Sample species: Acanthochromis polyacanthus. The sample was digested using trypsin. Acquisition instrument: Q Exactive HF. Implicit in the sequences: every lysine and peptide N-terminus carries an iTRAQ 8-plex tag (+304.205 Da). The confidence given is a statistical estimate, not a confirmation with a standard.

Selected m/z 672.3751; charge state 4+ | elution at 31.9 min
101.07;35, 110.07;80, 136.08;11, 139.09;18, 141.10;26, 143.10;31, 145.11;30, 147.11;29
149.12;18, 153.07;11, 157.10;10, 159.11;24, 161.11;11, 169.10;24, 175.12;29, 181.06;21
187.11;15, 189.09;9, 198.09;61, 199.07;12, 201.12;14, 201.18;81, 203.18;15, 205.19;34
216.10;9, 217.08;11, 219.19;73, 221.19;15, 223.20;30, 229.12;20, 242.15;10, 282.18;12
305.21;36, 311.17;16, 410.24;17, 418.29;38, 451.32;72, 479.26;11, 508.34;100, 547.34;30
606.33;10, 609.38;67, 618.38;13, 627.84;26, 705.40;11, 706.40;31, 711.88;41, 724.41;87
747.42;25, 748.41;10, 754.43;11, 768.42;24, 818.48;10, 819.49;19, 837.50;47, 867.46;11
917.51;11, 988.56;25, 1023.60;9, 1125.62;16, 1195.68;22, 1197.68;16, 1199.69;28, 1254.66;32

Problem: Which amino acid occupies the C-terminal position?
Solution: Residue: lysine (K).

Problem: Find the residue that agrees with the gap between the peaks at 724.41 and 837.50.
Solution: The gap is 113.09, which matches leucine or isoleucine (L/I), residue mass 113.08.

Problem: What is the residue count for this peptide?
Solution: Residue count: 20.

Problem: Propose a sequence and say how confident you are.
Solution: LEAELGAHEPAIQSVLDTGK
Estimated probability: 0.99

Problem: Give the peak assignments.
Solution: y1 +K (451.32) | y2 +G (508.34) | y3 +T (609.38) | y4 +D (724.41) | y5 +L (837.50) | y7 +SV (1023.60) | b1 +L (418.29) | b2 +E (547.34) | b3 +A (618.38) | b4 +E (747.42) | b6 +LG (917.51) | b7 +A (988.56) | b8 +H (1125.62) | b9 +E (1254.66) | b9^2+ (627.84) | b11^2+ +PA (711.88) | b12^2+ +I (768.42) | y4-H2O (706.40) | y5-H2O (819.49) | y5-H2O^2+ (410.24) | b14-NH3^2+ (867.46) | PA-CO internal (141.10) | SV-CO internal (159.11) | PA internal (169.10) | SV internal (187.11) | DT-CO internal (189.09) | QS-H2O internal (198.09) | DT-H2O internal (199.07) | LD-CO internal (201.12) | QS internal (216.10) | DT internal (217.08) | LD internal (229.12) | IQ internal (242.15) | PAI internal (282.18) | immonium Q (101.07) | immonium H (110.07) | intact tag (305.21)

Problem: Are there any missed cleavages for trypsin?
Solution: None present.

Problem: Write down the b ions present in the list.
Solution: b1, b2, b3, b4, b6, b7, b8, b9, b11 and b12.